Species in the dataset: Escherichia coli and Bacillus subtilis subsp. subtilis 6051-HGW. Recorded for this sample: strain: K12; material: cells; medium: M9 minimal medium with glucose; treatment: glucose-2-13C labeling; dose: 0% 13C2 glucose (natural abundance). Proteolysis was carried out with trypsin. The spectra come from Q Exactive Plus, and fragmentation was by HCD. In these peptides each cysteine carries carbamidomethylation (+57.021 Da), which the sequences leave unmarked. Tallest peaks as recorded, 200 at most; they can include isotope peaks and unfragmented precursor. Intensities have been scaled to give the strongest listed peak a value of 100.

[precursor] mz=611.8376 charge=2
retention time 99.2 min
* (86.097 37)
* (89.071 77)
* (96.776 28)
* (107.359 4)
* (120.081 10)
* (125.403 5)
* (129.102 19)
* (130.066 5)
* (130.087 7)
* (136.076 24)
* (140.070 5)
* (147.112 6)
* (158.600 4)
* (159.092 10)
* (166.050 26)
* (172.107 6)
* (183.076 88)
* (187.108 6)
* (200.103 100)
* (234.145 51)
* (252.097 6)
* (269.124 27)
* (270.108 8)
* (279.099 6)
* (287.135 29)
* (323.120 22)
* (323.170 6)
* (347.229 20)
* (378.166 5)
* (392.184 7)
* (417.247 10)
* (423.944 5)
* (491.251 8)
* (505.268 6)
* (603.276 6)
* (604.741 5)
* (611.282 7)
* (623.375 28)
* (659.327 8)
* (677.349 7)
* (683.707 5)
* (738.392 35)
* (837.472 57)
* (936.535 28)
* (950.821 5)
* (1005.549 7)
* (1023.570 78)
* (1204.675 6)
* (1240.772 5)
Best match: AQSVVDYLISK 99%
Theoretical neutral mass: 1221.6605 Da; Error: +0.1 ppm; Bond coverage: 7 of 10; Protein match: Outer membrane protein A (ompA, P0A911); Location: 278-288; Taxon: Escherichia coli
Peak identities: 200.103: b2; 183.076: b2-NH3; 1023.570: y9; 837.472: y7; 234.145: y2; 86.097: imm. L/I; 287.135: b3; 623.375: y5; 936.535: y8; 269.124: b3-H2O; 136.076: imm. Y; 347.229: y3; 129.102: y1-H2O; 270.108: b3-NH3; 491.251: internal VDYL; 130.087: y1-NH3; 392.184: internal DYL; 279.099: internal DY; 187.108: internal SV; 505.268: internal DYLI; 147.112: y1; 172.107: a2; 378.166: internal VDY